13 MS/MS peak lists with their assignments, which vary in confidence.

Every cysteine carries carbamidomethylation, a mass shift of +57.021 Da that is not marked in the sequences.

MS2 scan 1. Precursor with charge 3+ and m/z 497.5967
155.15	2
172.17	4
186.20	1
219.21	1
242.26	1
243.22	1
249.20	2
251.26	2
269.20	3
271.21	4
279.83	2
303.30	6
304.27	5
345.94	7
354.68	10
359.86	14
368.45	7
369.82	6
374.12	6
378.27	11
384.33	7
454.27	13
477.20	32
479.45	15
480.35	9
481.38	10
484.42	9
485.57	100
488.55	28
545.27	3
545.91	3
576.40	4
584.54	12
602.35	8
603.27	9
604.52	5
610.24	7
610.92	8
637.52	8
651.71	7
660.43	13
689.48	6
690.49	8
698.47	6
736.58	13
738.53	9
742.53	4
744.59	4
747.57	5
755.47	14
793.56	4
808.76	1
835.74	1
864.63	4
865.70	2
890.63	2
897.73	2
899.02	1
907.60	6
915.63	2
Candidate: GNVK(+8)ETVGNVTDNK(+8)
Probability: 99%
Other contenders: none in contention
Error: -1.6 ppm
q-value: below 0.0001
Order taken from the database: G1-N2, K4-T6, D12-K14
Labelled peaks:
mz,ion
172.17,b2
271.21,b3
359.86,b7-H2O^2
378.27,y7^2
384.33,y3
454.27,b9^2
485.57,y4
584.54,y5
610.92,y11^2
637.52,b6
698.47,y6
736.58,b7
738.53,y7-NH3
755.47,y7
793.56,b8
907.60,b9

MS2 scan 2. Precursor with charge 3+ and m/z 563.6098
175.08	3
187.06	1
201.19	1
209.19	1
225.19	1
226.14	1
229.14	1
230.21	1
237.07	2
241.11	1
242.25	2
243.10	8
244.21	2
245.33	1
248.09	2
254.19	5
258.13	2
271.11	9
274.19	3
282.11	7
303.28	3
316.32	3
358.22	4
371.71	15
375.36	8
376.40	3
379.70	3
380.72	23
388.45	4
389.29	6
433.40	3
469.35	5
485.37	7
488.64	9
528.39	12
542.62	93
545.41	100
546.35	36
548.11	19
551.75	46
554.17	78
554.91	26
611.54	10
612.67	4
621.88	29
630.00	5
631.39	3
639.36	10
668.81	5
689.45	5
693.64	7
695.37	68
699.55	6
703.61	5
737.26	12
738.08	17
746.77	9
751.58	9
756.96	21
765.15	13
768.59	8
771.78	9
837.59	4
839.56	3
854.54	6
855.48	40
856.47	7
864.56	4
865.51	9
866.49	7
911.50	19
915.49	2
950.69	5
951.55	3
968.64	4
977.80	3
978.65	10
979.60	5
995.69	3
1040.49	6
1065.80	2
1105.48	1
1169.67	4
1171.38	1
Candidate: WM(ox)IVSSFAGMDPR(+10)R(+10)
Probability: 90%
Other contenders: none in contention
Error: -0.1 ppm
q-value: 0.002
Order taken from the database: W1-I3, V4-S6, F7-R14
Labelled peaks:
mz,ion
485.37,y8^2
554.91,b10-H2O^2
621.88,y11^2
751.58,y6 or y13^2

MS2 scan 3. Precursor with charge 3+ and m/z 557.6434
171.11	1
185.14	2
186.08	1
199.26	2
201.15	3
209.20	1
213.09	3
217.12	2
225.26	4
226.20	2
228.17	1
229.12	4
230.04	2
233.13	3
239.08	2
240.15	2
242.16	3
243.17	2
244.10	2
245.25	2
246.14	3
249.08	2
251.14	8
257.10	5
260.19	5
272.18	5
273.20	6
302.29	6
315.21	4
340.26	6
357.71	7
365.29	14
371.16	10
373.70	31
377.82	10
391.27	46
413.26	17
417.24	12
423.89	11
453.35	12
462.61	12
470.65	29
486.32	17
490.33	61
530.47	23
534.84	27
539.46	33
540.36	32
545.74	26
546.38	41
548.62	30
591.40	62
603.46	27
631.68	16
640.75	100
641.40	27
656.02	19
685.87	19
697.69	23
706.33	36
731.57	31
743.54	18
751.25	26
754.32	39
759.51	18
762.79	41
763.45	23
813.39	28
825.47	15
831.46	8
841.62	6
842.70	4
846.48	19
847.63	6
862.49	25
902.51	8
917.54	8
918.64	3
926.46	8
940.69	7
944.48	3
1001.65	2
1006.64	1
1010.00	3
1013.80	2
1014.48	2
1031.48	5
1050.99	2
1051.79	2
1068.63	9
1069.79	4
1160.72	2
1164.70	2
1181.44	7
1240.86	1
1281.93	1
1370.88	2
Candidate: no reliable match

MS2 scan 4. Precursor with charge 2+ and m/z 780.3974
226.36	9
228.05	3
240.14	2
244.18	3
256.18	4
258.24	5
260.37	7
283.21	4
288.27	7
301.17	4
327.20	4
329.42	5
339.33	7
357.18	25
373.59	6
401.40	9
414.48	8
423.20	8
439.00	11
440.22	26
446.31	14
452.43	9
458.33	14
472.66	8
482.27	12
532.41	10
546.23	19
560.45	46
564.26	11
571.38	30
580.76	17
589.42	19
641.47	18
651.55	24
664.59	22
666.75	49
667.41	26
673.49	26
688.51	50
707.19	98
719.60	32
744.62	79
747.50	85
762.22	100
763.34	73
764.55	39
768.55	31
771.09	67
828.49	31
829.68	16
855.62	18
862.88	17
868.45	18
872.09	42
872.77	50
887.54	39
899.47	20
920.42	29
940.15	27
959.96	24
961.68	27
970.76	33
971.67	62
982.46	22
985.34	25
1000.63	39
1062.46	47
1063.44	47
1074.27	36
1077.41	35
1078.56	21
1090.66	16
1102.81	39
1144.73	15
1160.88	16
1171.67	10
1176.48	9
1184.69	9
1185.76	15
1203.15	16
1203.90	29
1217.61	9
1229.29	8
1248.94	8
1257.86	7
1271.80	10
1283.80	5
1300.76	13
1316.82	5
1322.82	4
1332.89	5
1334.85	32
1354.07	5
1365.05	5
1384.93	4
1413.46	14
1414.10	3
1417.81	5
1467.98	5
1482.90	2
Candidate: (+26)-AQMTMVQAINDALK
Probability: 85%
Other contenders: none in contention
Error: -2.9 ppm
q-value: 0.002
Order taken from the database: A1-Q2, D11-A12, L13-K14
Labelled peaks:
mz,ion
226.36,b2
260.37,y2
329.42,a3
339.33,b3-H2O
357.18,b3
446.31,y4
458.33,b4
560.45,y5
571.38,b5-H2O
589.42,b5
673.49,y6
688.51,b6
744.62,y7
771.09,p-H2O^2
855.62,y8-NH3
872.77,y8
887.54,b8
971.67,y9
1000.63,b9
1102.81,y10
1185.76,y11-H2O
1203.90,y11
1283.80,b12-NH3
1300.76,b12
1316.82,y12-H2O
1334.85,y12

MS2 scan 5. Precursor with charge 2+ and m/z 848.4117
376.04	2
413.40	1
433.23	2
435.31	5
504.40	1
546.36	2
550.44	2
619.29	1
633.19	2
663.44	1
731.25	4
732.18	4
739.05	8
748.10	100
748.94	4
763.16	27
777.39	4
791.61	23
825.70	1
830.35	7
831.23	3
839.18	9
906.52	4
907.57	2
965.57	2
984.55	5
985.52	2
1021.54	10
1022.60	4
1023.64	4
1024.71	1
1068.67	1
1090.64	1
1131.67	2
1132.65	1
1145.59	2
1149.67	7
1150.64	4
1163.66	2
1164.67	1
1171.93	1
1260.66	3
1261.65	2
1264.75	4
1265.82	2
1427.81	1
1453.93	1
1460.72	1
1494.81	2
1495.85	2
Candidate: IGPYDKDENIDFLR via the M+1 peak
Probability: 80%
Other contenders: none in contention
Labelled peaks:
mz,ion
435.31,y3
546.36,b5
550.44,y4
663.44,y5
763.16,y12^2
777.39,y6
791.61,y13^2
839.18,p-H2O^2
906.52,y7
907.57,y7 13C
1021.54,y8
1022.60,y8 13C
1145.59,b10
1149.67,y9
1150.64,y9 13C
1260.66,b11
1261.65,b11 13C
1264.75,y10
1265.82,y10 13C

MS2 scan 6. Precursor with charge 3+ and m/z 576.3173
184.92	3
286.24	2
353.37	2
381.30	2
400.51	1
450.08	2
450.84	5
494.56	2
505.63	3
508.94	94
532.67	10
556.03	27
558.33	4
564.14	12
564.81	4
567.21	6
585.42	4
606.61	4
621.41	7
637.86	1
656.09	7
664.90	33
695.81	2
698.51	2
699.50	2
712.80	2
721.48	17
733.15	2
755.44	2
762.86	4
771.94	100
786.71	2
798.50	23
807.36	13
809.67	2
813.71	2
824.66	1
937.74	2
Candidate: none found

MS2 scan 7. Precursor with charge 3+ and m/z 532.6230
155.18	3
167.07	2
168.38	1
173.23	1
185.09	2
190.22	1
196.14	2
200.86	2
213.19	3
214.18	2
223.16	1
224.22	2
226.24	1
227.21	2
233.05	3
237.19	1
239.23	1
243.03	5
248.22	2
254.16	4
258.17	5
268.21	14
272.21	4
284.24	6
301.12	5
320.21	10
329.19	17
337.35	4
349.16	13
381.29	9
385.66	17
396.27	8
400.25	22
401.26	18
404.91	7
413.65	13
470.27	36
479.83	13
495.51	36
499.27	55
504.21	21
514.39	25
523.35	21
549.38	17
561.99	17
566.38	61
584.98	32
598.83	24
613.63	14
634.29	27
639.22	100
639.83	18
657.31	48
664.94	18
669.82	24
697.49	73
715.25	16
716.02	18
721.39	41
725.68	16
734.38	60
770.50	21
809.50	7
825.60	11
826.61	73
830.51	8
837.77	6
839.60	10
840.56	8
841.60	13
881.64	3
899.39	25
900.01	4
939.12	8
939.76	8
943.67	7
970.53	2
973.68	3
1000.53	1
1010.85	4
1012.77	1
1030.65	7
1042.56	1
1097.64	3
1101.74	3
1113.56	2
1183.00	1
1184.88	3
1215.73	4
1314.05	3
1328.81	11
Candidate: GAEAAVSAIEMANLLK(+8)
Probability: 99%
Other contenders: none in contention
Error: -0.5 ppm
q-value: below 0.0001
Order taken from the database: G1-A2, S7-A8
Labelled peaks:
mz,ion
155.18,y1
258.17,b3
268.21,y2
320.21,b8-H2O^2
329.19,b4
381.29,y3
385.66,b9^2
400.25,b5
470.27,y8^2
495.51,y4
499.27,b6
549.38,y10^2 or y5-NH3
566.38,y5
598.83,y11^2
634.29,y12^2
657.31,b8
664.94,b14^2
669.82,y13^2
697.49,y6
721.39,b15^2
725.68,y14-H2O^2
734.38,y14^2
770.50,b9
809.50,y7-NH3
826.61,y7
899.39,b10
1030.65,b11
1097.64,y10
1215.73,b13
1328.81,b14

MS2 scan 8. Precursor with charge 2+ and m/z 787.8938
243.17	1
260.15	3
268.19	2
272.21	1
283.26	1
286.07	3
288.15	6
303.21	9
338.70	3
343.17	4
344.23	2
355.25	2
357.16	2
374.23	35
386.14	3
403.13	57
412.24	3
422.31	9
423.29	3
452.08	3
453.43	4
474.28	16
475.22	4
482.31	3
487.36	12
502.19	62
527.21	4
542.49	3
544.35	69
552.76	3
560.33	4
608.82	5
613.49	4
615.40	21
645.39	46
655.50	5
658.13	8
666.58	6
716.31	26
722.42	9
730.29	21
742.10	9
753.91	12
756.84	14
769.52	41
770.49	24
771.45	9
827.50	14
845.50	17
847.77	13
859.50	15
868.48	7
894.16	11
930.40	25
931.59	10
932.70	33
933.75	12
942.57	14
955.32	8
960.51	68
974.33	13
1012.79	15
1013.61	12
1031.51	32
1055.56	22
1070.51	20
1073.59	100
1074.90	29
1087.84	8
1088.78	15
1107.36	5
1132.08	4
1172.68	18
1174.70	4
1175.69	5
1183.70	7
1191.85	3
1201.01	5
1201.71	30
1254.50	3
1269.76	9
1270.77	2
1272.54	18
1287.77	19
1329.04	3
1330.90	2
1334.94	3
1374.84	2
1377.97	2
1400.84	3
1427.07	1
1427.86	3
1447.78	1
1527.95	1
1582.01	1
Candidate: (+26)-NFDVLDEATGLAQR
Probability: 90%
Other contenders: none in contention
Error: -0.4 ppm
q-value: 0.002
Order taken from the database: N1-F2
Labelled peaks:
mz,ion
260.15,a2
286.07,y2-NH3
288.15,b2
303.21,y2
374.23,y3
386.14,b3-NH3
403.13,b3
474.28,a4
487.36,y4
502.19,b4
527.21,y5-NH3
544.35,y5
615.40,b5
645.39,y6
716.31,y7
730.29,b6
827.50,y8-H2O
845.50,y8
859.50,b7
930.40,b8
931.59,b8 13C
942.57,y9-H2O
960.51,y9
1031.51,b9
1055.56,y10-H2O
1070.51,b10-H2O
1073.59,y10
1172.68,y11
1183.70,b11-H2O
1201.71,b11
1254.50,b12-H2O
1269.76,y12-H2O
1272.54,b12
1287.77,y12
1400.84,b13

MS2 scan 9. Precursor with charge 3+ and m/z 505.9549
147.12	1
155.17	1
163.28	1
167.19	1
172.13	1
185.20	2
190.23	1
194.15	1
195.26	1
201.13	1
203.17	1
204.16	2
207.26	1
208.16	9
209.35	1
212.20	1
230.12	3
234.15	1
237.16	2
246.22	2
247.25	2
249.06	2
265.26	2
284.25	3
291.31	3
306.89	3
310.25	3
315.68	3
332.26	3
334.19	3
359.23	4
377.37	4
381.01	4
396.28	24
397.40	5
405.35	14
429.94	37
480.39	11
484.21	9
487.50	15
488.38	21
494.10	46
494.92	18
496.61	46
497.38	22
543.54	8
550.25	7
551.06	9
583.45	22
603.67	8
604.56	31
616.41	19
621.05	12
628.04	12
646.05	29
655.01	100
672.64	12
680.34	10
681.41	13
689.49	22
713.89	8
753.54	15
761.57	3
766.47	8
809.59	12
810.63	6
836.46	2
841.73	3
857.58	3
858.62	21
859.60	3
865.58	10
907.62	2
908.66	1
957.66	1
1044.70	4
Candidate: AK(+8)TYSVPNHIIEK(+8)
Probability: 99%
Other contenders: none in contention
Error: +0.1 ppm
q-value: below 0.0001
Order taken from the database: A1-K2, S5-V6, N8-I11
Labelled peaks:
mz,ion
208.16,b2
284.25,y2
291.31,b3-H2O
429.94,y7^2
604.56,y10^2
646.05,y11-H2O^2
655.01,y11^2
672.64,b12-H2O^2
681.41,b12^2
761.57,y6
858.62,y7
859.60,y7 13C
1044.70,y9

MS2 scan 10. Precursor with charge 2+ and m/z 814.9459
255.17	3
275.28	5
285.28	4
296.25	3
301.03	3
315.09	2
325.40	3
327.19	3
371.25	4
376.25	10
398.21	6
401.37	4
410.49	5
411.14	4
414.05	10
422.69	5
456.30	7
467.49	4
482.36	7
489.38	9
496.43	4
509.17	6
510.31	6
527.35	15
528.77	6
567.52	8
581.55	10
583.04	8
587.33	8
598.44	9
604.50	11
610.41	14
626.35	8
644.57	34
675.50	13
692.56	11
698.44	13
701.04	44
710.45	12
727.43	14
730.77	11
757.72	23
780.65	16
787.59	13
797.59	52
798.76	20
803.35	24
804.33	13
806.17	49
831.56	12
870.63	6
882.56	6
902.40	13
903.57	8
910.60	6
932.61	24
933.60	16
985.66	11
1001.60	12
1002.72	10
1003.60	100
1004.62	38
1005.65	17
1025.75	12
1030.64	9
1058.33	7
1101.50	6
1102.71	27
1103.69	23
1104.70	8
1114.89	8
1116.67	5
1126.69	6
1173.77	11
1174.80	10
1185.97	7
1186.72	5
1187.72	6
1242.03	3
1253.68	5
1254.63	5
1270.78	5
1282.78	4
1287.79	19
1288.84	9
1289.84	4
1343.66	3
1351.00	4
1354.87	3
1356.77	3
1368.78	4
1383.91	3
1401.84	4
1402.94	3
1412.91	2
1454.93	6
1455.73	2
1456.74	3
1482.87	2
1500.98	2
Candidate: DLINAVAEQADLTKK
Probability: 99%
Other contenders: none in contention
Error: -0.5 ppm
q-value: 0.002
Order taken from the database: E8-Q9
Labelled peaks:
mz,ion
275.28,y2
376.25,y3
456.30,b4
489.38,y4
510.31,b5-NH3
527.35,b5
587.33,y11^2 or y5-NH3
598.44,a6
604.50,y5
626.35,b6
644.57,y12^2
675.50,y6
701.04,y13^2
757.72,y14^2
806.17,p-H2O^2
932.61,y8
933.60,y8 13C
985.66,y9-H2O
1003.60,y9
1004.62,y9 13C
1025.75,b10
1102.71,y10
1103.69,y10 13C
1173.77,y11
1174.80,y11 13C
1253.68,b12
1254.63,b12 13C
1270.78,y12-NH3
1287.79,y12
1288.84,y12 13C
1354.87,b13
1383.91,y13-NH3
1454.93,a14
1482.87,b14

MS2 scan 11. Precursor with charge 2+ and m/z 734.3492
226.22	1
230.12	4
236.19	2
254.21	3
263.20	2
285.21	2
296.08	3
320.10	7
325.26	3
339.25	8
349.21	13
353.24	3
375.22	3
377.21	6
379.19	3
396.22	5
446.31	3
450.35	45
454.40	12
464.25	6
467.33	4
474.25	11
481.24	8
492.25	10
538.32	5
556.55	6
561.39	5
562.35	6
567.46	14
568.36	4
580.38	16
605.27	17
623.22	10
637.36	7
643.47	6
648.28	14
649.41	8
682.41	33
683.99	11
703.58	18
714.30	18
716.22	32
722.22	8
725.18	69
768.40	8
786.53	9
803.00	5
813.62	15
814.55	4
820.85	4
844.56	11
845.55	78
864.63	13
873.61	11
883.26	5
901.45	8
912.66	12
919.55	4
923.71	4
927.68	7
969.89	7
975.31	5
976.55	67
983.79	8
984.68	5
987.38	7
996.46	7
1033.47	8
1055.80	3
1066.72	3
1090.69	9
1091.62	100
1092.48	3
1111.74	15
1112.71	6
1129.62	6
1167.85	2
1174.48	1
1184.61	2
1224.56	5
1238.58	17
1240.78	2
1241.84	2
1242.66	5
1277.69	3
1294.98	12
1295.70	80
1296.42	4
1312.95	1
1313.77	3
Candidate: TAGFDMYDLDLAK(+8)
Probability: 99%
Other contenders: none in contention
Error: -0.3 ppm
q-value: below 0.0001
Order taken from the database: none
Labelled peaks:
mz,ion
226.22,y2
230.12,b3
339.25,y3
349.21,a4
377.21,b4
454.40,y4
464.25,a5
474.25,b5-H2O
492.25,b5
567.46,y5
568.36,y5 13C
605.27,b6-H2O
623.22,b6
648.28,y11^2
682.41,y6
683.99,y12^2
725.18,p-H2O^2
768.40,b7-H2O
786.53,b7
845.55,y7
901.45,b8
976.55,y8
996.46,b9-H2O
1091.62,y9
1092.48,y9 13C
1129.62,b10
1224.56,b11-H2O
1238.58,y10
1242.66,b11
1277.69,y11-H2O
1295.70,y11
1313.77,b12

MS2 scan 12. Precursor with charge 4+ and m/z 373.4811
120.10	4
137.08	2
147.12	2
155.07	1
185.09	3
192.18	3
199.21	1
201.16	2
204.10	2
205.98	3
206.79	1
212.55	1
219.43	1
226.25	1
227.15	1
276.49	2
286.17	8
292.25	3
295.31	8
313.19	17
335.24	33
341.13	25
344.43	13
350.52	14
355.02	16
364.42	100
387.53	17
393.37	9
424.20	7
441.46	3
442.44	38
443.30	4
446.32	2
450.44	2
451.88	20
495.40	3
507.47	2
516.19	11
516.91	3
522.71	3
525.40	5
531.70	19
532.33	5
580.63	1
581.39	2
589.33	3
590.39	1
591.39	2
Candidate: K(+8)GK(+8)VPR(+10)PIFEQR(+10)
Probability: 99%
Other contenders: none in contention
Error: -0.9 ppm
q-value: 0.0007
Order taken from the database: K1-V4, P5-I8
Labelled peaks:
mz,ion
120.10,imm. F
185.09,y1
313.19,y2
355.02,y8^3
424.20,y3-H2O
442.44,y3
443.30,y3 13C
451.88,b8^2
525.40,b9^2
531.70,y8^2
589.33,y4
590.39,y4 13C

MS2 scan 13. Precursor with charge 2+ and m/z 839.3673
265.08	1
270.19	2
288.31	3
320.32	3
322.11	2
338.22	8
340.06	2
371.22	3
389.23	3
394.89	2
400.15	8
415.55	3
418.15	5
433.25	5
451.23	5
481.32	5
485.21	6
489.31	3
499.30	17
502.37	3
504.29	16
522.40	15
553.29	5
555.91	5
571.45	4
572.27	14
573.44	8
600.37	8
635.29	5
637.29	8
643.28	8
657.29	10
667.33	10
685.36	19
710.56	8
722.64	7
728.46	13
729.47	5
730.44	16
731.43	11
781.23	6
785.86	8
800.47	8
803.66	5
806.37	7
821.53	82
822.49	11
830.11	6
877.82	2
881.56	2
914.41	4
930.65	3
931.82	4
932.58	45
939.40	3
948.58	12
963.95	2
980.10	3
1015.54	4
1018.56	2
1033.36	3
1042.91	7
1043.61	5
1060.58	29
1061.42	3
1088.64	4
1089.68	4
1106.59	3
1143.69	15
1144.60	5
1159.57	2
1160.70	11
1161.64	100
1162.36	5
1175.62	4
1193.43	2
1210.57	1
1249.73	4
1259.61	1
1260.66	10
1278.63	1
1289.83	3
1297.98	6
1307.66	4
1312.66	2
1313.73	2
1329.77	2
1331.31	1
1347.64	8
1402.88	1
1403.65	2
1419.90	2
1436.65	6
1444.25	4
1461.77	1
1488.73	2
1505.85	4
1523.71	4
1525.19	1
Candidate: SENSVTQSDSASNESK(+8)
Probability: 99%
Other contenders: none in contention
Error: -1.0 ppm
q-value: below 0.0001
Order taken from the database: S1-N3, S8-D9
Labelled peaks:
mz,ion
371.22,y3
400.15,b4-H2O
418.15,b4
485.21,y4
489.31,a5
499.30,b5-H2O
572.27,y5
600.37,b6-H2O
643.28,y6
728.46,b7-H2O
730.44,y7
914.41,y9-H2O
932.58,y9
948.58,b9
1018.56,b10-NH3
1043.61,y10-NH3
1060.58,y10
1061.42,y10 13C
1088.64,b11-H2O
1089.68,b11-NH3
1106.59,b11
1143.69,y11-H2O
1161.64,y11
1175.62,b12-H2O
1260.66,y12
1307.66,b13
1347.64,y13
1436.65,b14
1523.71,b15

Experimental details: The sample derives from Staphylococcus aureus subsp. aureus str. Newman. The study examines how a T-box riboswitch and RNase III/RNase J-mediated RNA decay control the methionine biosynthesis operon metICFE-mdh in Staphylococcus aureus. For proteomics, bacteria grown in chemically defined medium without methionine were given methionine and sampled over time, both for label-free protein quantification and for protein half-life determination by a SILAC-style heavy/light arginine and lysine medium switch. Enzymatic digestion was performed using trypsin. Fragment m/z values are accurate only to about 0.5.